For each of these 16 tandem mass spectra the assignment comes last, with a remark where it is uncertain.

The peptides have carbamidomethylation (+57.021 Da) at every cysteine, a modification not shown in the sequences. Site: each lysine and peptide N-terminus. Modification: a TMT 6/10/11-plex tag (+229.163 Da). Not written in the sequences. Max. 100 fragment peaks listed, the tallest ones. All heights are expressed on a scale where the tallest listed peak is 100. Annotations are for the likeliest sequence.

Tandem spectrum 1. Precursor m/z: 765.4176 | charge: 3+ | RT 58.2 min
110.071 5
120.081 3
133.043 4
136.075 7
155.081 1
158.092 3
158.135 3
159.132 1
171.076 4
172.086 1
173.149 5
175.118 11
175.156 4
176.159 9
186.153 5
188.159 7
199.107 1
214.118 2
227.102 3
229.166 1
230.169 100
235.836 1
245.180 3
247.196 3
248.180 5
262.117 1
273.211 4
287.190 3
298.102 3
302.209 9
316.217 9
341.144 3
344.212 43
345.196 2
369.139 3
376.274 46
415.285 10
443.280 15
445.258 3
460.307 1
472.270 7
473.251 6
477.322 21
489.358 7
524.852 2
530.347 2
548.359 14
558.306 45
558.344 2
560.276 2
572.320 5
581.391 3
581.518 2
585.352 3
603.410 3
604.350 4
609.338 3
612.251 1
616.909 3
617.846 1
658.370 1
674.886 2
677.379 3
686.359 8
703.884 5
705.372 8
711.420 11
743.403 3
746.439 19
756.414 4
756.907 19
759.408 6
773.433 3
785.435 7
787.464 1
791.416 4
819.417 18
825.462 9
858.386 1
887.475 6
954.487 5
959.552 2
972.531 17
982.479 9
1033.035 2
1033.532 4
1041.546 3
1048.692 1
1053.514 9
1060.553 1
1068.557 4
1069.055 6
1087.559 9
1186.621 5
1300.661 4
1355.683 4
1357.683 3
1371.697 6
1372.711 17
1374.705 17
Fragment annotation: no ion series assigned
Best candidate: not identified

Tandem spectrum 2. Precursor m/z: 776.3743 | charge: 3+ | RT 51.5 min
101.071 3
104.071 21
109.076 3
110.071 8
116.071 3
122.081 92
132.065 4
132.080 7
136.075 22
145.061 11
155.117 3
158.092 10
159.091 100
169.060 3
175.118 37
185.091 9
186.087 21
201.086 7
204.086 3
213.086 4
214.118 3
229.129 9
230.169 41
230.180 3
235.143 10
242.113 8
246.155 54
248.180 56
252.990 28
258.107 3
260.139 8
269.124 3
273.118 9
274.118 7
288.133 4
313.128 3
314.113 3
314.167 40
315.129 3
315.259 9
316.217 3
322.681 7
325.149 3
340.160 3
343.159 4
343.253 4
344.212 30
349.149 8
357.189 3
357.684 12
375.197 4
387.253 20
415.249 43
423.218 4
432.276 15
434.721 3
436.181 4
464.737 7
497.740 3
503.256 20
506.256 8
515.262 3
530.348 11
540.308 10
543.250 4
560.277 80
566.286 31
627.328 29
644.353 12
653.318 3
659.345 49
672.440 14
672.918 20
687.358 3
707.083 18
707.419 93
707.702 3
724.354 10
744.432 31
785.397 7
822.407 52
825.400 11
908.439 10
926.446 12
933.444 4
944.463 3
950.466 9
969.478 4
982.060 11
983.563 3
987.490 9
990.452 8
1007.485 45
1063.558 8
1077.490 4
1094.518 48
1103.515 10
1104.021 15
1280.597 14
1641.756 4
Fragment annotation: no ion series assigned
Best candidate: unknown

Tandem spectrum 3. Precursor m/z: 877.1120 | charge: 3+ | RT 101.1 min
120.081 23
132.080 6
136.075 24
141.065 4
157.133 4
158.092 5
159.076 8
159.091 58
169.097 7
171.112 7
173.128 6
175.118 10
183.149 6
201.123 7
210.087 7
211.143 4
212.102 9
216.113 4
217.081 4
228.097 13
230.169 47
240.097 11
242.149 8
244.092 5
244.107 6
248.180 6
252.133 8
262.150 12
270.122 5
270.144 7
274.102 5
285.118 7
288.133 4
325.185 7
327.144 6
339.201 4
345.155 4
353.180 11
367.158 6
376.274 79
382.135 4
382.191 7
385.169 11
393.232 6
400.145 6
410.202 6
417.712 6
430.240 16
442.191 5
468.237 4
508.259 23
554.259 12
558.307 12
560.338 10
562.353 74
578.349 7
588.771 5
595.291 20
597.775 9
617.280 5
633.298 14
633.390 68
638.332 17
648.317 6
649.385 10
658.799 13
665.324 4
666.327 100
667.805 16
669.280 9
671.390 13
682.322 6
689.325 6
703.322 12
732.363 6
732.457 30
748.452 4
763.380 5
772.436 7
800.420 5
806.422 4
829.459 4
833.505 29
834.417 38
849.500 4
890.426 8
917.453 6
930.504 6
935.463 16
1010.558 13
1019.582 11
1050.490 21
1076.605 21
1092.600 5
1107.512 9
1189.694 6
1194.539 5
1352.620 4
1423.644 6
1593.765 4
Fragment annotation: no ion series assigned
Best candidate: none found

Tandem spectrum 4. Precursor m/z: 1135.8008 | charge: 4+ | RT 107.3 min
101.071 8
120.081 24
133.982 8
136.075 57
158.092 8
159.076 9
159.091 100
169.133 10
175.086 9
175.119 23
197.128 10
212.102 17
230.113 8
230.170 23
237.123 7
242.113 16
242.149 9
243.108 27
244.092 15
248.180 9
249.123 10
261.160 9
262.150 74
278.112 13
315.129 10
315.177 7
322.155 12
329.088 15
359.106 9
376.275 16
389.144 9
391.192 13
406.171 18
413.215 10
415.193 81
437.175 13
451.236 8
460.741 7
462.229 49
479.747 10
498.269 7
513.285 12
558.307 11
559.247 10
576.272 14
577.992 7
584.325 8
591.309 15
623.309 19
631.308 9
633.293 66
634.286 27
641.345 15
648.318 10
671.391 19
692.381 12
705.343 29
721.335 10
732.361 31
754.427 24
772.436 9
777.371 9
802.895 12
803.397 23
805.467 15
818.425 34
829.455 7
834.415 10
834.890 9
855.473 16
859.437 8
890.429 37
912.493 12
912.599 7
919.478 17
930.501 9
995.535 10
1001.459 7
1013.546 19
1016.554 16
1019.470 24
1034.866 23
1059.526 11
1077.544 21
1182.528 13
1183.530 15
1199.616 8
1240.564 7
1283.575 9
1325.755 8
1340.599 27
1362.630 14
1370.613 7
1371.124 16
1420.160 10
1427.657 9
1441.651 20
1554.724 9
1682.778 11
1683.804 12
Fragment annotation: no ion series assigned
Best candidate: no confident match

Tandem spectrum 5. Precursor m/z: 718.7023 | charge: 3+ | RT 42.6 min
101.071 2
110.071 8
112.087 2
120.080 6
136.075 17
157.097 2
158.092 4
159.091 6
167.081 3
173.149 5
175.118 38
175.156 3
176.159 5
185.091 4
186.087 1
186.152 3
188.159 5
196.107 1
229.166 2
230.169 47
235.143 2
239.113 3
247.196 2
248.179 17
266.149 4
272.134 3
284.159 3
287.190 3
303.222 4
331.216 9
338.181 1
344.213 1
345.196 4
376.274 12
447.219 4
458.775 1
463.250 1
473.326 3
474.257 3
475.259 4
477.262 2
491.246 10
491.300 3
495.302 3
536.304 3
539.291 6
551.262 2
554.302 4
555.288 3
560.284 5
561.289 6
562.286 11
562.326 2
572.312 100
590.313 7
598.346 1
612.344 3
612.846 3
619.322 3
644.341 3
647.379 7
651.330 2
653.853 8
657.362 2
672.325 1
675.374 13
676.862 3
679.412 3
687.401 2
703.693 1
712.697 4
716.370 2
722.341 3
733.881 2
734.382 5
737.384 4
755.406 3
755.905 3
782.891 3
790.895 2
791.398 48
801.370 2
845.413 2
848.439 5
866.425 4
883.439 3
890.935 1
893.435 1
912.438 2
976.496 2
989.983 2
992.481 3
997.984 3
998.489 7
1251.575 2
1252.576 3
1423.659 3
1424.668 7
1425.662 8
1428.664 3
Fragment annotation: no ion series assigned
Best candidate: unidentified

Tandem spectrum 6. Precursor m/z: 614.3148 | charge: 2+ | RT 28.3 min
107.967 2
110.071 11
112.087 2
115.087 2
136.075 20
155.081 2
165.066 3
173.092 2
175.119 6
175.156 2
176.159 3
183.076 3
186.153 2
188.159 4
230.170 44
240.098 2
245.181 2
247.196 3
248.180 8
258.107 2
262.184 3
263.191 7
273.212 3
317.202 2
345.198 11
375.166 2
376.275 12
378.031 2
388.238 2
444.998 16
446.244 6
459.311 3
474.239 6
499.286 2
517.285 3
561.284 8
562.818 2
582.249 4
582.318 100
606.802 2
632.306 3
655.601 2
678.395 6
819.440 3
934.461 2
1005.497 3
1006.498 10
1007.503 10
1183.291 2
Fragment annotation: no ion series assigned
Best candidate: unidentified

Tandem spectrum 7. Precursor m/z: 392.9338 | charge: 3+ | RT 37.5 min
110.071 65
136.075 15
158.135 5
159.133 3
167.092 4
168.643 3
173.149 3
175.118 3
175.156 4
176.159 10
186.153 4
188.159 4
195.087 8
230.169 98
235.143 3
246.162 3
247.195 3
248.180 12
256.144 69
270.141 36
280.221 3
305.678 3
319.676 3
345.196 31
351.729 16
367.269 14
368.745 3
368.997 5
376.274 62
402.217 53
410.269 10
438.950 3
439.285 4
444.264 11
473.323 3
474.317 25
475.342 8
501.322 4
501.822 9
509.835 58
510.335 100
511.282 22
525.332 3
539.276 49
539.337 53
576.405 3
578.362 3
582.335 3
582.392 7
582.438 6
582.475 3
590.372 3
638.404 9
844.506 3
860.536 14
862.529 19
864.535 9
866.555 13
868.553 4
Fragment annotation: no ion series assigned
Best candidate: no confident match

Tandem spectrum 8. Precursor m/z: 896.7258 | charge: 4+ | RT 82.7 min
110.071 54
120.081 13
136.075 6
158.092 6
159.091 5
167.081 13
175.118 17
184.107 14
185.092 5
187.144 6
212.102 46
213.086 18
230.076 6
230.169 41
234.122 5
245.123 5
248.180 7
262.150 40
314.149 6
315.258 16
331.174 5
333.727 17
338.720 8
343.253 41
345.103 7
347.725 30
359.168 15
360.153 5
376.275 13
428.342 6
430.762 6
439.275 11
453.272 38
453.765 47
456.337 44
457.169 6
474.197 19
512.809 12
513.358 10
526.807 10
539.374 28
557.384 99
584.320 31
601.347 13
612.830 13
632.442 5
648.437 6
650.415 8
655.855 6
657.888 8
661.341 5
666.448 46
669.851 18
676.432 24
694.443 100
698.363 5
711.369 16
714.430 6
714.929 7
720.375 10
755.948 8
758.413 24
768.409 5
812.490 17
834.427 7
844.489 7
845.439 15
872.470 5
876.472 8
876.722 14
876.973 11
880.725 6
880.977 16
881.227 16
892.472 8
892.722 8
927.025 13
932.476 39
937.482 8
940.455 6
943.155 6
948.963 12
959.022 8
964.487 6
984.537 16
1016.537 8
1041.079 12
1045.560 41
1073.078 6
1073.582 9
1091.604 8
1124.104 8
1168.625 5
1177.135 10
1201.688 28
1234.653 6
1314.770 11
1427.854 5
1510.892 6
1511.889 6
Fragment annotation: no ion series assigned
Best candidate: not identified

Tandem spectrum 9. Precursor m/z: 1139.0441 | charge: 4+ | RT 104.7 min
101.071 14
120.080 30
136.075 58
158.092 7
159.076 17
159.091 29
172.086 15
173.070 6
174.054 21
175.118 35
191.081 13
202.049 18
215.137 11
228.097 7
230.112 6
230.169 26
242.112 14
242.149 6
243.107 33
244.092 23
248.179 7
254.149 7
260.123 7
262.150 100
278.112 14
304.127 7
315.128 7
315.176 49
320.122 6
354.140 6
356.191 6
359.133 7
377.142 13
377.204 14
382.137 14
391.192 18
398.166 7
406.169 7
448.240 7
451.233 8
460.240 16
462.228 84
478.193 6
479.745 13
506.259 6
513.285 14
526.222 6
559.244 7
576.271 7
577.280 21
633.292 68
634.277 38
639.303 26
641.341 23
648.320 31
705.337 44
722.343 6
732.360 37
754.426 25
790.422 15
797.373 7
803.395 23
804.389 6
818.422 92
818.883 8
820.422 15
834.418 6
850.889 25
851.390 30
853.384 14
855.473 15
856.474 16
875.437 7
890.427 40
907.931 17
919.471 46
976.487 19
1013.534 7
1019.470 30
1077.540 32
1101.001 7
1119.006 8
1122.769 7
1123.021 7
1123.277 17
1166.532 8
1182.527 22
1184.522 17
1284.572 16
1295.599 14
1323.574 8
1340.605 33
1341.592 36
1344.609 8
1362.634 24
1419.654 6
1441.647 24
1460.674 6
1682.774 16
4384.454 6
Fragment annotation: no ion series assigned
Best candidate: none found

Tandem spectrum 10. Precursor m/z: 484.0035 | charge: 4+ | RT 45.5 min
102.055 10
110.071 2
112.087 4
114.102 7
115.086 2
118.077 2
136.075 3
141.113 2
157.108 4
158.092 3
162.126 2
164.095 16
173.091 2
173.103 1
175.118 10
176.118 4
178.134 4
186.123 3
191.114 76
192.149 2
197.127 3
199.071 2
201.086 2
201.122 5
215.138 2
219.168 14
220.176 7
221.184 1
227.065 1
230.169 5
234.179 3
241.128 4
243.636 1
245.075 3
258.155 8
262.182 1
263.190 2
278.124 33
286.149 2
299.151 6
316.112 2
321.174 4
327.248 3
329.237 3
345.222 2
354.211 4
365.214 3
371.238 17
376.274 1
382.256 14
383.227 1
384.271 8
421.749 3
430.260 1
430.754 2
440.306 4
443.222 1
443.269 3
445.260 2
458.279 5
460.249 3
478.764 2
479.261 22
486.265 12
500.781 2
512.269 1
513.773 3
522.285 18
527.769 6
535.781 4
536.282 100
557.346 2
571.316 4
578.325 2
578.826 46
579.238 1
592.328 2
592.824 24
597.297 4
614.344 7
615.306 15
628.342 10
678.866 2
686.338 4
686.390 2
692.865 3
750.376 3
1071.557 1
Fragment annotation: no ion series assigned
Best candidate: none found

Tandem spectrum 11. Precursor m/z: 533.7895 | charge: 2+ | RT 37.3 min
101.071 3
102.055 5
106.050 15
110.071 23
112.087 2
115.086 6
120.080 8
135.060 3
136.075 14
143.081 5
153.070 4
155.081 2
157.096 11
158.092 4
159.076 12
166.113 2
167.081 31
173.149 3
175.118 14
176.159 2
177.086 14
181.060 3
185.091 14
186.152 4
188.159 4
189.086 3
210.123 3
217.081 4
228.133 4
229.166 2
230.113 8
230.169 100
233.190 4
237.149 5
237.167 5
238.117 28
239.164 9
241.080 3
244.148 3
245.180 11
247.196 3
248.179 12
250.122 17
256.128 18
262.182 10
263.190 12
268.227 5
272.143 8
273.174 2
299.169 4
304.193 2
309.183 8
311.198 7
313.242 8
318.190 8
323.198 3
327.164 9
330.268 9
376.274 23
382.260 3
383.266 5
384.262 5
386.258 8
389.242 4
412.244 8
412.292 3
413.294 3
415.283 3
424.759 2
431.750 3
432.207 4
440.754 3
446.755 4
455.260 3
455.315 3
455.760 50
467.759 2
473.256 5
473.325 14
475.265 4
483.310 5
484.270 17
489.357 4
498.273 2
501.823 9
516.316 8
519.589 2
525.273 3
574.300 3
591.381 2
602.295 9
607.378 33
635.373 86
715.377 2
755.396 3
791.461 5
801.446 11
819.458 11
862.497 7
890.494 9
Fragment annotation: no ion series assigned
Best candidate: unknown

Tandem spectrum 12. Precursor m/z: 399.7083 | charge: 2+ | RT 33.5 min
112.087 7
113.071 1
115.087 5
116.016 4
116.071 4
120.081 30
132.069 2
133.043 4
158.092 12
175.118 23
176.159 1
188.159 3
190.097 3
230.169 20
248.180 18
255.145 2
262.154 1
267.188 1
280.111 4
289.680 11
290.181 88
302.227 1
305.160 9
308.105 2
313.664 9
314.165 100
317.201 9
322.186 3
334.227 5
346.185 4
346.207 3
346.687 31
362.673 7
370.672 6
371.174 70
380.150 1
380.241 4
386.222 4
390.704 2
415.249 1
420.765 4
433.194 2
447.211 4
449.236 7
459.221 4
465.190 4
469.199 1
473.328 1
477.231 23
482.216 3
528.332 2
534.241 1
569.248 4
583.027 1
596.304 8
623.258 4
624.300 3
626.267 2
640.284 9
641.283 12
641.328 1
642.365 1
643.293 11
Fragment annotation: no ion series assigned
Best candidate: not identified

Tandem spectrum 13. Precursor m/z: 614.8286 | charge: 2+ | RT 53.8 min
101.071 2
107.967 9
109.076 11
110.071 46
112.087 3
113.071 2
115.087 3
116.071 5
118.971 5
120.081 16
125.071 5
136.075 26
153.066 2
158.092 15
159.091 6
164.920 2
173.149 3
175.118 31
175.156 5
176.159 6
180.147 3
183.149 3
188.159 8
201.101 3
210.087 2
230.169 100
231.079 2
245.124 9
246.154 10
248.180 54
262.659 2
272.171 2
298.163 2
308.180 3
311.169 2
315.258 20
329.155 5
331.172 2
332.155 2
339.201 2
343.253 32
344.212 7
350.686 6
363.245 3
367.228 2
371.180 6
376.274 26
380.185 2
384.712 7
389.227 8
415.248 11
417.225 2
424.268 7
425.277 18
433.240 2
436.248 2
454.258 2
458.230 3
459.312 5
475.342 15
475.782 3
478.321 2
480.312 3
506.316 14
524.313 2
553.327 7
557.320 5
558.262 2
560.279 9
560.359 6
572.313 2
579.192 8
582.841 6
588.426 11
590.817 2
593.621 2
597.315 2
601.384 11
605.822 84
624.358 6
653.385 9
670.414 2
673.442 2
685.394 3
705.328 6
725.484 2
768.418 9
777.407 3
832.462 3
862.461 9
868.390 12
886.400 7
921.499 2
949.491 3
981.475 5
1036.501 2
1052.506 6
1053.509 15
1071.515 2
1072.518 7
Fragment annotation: no ion series assigned
Best candidate: unidentified

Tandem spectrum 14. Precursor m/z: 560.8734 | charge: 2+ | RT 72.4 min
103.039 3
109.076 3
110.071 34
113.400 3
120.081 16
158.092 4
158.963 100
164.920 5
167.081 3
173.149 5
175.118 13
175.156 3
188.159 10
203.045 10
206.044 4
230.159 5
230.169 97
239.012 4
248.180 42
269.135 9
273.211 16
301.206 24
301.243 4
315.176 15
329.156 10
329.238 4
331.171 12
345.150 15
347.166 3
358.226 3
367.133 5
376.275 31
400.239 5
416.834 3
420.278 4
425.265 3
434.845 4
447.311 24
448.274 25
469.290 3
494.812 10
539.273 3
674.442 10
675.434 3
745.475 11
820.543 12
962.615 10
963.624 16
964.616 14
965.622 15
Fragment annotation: no ion series assigned
Best candidate: unknown

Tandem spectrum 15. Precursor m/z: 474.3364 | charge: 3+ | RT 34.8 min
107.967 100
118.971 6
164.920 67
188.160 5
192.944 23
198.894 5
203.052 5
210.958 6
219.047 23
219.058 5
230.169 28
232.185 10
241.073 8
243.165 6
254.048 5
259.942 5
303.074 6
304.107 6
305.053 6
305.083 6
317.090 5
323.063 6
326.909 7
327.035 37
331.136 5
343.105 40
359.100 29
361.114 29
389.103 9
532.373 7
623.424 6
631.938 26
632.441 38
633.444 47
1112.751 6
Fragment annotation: no ion series assigned
Best candidate: unidentified

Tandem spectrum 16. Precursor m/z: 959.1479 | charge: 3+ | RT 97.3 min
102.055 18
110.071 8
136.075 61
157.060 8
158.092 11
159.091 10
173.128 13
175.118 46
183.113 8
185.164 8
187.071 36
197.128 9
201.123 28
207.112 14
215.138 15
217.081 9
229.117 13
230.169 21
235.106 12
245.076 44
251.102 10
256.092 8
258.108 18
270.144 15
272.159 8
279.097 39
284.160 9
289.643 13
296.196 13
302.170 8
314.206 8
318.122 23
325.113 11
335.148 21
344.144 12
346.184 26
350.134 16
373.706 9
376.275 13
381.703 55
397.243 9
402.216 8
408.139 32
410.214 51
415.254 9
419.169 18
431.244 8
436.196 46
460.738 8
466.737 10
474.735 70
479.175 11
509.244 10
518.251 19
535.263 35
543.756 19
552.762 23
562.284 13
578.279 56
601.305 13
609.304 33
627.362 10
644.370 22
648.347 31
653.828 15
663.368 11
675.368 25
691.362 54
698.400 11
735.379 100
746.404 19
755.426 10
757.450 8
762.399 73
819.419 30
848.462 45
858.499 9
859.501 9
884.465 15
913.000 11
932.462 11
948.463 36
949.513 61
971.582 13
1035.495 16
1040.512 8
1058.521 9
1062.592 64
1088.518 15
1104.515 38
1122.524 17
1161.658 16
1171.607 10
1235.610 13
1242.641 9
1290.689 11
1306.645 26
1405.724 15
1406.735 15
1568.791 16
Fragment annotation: no ion series assigned
Best candidate: unknown

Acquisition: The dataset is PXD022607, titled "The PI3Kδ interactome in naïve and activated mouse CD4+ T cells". The sample originates from Mus musculus. Digestion was done with trypsin. Instrument used: Q Exactive Plus. Fragmentation used: HCD.